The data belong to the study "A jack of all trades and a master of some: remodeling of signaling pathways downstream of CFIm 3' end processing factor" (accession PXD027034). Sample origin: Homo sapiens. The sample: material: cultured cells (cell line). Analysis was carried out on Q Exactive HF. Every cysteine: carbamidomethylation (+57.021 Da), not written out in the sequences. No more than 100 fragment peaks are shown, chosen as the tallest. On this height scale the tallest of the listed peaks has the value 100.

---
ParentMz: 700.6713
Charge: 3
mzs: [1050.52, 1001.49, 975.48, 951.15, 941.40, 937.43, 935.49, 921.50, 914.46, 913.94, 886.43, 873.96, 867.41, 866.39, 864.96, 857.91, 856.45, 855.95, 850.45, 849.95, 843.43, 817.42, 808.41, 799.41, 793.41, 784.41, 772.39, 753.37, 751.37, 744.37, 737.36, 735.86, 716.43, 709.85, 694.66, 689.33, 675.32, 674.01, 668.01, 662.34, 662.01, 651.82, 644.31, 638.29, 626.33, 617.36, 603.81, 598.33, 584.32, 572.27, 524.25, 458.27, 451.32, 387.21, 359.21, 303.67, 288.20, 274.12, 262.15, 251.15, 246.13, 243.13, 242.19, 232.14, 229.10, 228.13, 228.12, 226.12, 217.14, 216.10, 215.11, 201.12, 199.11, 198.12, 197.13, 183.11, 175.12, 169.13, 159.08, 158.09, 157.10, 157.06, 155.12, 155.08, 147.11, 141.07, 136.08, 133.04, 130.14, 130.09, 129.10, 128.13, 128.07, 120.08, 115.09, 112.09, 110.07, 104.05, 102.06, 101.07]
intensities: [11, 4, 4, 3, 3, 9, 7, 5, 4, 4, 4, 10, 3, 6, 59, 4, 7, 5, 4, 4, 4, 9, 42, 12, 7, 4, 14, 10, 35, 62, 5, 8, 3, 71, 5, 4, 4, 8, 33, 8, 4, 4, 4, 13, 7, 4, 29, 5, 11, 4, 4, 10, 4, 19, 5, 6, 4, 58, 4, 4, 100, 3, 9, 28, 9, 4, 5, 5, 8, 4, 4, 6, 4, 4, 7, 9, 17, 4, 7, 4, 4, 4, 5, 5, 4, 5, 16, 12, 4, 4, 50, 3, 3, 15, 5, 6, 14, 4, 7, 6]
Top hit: CLIKS[+79.9663]PDRLADINYEGR
ID confidence: confident, 99%
Mods: phosphorylation on S5
Chemical formula: C86H143N26O31PS
Theoretical neutral mass: 2098.9871 Da
Share of listed intensity explained: 62%
Bond coverage: 11 of 16
Source protein: Nuclear pore complex protein Nup98-Nup96 (NUP98, P52948)
Position in protein: 835-851
Species: Homo sapiens
Fragment matches: 102.06 -> E immonium, 112.09 -> R-NH3 immonium, 133.04 -> a1, 136.08 -> Y immonium, 158.09 -> y1-NH3, 175.12 -> y1, 215.11 -> y2-NH3, 228.13 -> int IN, 232.14 -> y2, 242.19 -> int IK, 246.13 -> a2, 274.12 -> b2, 359.21 -> a3, 387.21 -> b3, 524.25 -> y4, 584.32 -> b5-H3PO4, 603.81 -> y10²⁺, 626.33 -> b11-H3PO4²⁺, 638.29 -> y5, 668.01 -> parent-H3PO4³⁺, 675.32 -> b11²⁺, 694.66 -> parent-H2O³⁺, 709.85 -> y12²⁺, 744.37 -> y13-H3PO4²⁺, 751.37 -> y6, 808.41 -> y14-H3PO4²⁺, 864.96 -> y15-H3PO4²⁺, 866.39 -> y7, 867.41 -> y7+i, 913.94 -> y15²⁺, 914.46 -> b16-H3PO4²⁺, 921.50 -> y16-H3PO4²⁺, 937.43 -> y8